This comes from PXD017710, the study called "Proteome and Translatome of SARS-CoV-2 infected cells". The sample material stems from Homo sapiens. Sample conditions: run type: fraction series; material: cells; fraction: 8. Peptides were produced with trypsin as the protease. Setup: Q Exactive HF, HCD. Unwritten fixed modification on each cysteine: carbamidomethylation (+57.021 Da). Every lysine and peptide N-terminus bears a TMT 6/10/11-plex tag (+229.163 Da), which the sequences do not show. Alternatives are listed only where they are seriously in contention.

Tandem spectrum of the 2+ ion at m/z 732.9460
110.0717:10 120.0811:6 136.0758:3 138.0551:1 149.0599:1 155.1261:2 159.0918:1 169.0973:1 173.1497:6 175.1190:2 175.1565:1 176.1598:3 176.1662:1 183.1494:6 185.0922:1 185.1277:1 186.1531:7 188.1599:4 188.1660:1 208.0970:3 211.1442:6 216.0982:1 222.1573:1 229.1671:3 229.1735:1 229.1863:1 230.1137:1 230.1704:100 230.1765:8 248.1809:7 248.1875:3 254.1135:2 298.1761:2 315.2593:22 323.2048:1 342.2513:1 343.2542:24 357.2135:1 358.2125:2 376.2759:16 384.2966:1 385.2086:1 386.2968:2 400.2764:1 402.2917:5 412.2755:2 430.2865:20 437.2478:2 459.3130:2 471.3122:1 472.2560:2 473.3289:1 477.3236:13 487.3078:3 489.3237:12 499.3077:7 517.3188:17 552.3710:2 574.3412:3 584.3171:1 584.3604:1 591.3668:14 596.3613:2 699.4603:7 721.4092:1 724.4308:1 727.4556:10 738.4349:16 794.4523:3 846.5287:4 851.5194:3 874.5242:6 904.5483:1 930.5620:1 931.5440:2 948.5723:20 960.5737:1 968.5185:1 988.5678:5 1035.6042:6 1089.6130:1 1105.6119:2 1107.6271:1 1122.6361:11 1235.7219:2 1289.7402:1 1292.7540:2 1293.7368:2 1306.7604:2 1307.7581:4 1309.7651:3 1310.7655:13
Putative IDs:
#1 ISSPLFNTK (confidence 99%)
Formula: C62[13C]8H115N13[15N]2O18 | Backbone bonds with an ion: 8 of 8 | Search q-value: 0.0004 | Protein: UDP-N-acetylglucosamine--peptide N-acetylglucosaminyltransferase 110 kDa subunit (OGT, O15294) | Protein positions: 1002-1010 | Organism: Homo sapiens | Observed mass: 1463.877 Da | Order not shown by the fragments: none
Ions assigned:
120.0811	Imm-F
183.1494	int PL-CO
185.0922	int SP
211.1442	int PL
216.0982	int NT
230.1704	cleaved tag
298.1761	int SPL
315.2593	a1
343.2542	b1
358.2125	int PLF
376.2759	y1
385.2086	int SSPL
402.2917	a2
412.2755	b2-H2O
430.2865	b2
459.3130	y2-H2O
472.2560	int PLFN
477.3236	y2
489.3237	a3
499.3077	b3-H2O
517.3188	b3
574.3412	y3-NH3
591.3668	y3
596.3613	b4-H2O
699.4603	a5
721.4092	y4-NH3
724.4308	precursor-NH3 2+
727.4556	b5
738.4349	y4
846.5287	a6
851.5194	y5
874.5242	b6
930.5620	y6-H2O
931.5440	y6-NH3
948.5723	y6
960.5737	a7
988.5678	b7
1035.6042	y7
1089.6130	b8
1105.6119	y8-NH3
1122.6361	y8